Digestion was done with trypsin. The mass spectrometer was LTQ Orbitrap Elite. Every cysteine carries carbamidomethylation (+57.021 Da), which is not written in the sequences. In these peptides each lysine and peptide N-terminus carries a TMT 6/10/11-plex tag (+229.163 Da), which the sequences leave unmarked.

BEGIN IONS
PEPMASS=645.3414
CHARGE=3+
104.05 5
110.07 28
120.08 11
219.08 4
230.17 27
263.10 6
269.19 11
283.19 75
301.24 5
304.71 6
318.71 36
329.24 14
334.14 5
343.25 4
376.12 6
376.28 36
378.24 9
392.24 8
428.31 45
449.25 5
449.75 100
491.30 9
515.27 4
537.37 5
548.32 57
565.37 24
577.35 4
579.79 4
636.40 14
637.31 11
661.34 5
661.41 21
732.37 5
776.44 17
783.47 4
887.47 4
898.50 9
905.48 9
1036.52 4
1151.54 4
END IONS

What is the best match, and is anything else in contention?
VVHAFDMEDLGDK
Reliability: confident, 99%

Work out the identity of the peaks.
y(1) (376.28) | y(2) (491.30) | y(3) (548.32) | y(4) (661.41) | y(5) (776.44) | y(6) (905.48) | y(7) (1036.52) | y(8) (1151.54) | b(1) (329.24) | b(2) (428.31) | b(3) (565.37) | b(3)^2 (283.19) | b(4) (636.40) | b(4)^2 (318.71) | b(5) (783.47) | b(5)^2 (392.24) | b(6) (898.50) | b(6)^2 (449.75) | b(7)^2 (515.27) | b(8)^2 (579.79) | b(9)^2 (637.31) | y(6)-H2O (887.47) | a(1) (301.24) | a(3) (537.37) | internal FD (263.10) | internal AFD (334.14) | internal DME (376.12) | imm(M) (104.05) | imm(H) (110.07) | imm(F) (120.08) | intact tag (230.17)

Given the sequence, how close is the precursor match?
Theoretical m/z = 645.3413, thus error = +0.1 ppm.

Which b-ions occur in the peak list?
b1, b2, b3, b4, b5, b6, b7, b8 and b9.

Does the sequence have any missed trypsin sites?
Count: 0.